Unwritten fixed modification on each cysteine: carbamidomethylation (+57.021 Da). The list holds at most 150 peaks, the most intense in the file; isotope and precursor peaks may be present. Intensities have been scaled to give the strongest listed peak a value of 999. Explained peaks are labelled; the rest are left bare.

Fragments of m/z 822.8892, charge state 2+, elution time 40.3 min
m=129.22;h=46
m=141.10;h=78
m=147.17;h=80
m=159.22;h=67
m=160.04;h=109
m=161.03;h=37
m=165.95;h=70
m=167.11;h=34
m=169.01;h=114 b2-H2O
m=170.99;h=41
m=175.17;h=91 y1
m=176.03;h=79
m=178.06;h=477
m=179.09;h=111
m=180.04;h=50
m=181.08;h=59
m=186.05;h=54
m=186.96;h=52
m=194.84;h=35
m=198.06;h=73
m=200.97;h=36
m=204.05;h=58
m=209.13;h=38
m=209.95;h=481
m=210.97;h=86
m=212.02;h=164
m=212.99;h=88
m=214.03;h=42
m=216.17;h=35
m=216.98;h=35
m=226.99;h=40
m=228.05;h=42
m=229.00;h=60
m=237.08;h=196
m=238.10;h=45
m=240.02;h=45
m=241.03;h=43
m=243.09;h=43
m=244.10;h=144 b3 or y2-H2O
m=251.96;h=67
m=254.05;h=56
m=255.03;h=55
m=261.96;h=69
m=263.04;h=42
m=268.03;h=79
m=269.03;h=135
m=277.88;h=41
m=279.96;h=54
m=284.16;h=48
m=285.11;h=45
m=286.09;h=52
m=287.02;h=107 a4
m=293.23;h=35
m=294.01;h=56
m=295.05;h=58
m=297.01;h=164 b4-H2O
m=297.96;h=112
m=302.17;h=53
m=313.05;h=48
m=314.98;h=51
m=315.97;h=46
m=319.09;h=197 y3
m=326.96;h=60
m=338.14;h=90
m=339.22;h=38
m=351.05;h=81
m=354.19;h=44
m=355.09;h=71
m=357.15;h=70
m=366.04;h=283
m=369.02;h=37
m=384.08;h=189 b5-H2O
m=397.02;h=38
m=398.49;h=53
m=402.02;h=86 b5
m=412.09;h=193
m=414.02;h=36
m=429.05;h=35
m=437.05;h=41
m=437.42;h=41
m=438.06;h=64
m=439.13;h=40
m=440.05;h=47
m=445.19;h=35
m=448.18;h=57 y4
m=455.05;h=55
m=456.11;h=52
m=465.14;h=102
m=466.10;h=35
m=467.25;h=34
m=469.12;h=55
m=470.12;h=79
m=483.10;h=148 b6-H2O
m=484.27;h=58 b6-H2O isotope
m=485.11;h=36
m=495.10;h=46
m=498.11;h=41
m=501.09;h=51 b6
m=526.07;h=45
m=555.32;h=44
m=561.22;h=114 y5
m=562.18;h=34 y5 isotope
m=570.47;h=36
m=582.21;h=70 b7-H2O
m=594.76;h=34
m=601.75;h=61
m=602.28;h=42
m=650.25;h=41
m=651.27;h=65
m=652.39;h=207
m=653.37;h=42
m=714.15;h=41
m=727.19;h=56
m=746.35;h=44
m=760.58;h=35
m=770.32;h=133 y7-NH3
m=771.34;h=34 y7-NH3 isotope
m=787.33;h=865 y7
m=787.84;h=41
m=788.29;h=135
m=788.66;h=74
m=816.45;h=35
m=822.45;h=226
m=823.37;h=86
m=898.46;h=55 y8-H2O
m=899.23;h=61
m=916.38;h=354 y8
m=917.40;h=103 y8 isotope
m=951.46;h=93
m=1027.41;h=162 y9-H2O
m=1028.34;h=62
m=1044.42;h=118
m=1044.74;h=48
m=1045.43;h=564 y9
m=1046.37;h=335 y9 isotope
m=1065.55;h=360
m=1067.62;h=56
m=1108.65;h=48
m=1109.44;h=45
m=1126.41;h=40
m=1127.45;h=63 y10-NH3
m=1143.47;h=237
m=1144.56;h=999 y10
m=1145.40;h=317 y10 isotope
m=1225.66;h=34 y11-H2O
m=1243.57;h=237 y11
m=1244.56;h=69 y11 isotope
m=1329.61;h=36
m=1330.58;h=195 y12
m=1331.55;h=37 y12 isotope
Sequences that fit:
#1 EGGASVVQ(deam)EPELEGSR (98%)
Error: -0.0 ppm; Share of listed intensity explained: 41%; Cleavages seen: 10 of 15

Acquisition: Digested with trypsin. Ions fragmented via HCD. MS2 resolution: low (0.5 m/z tolerance).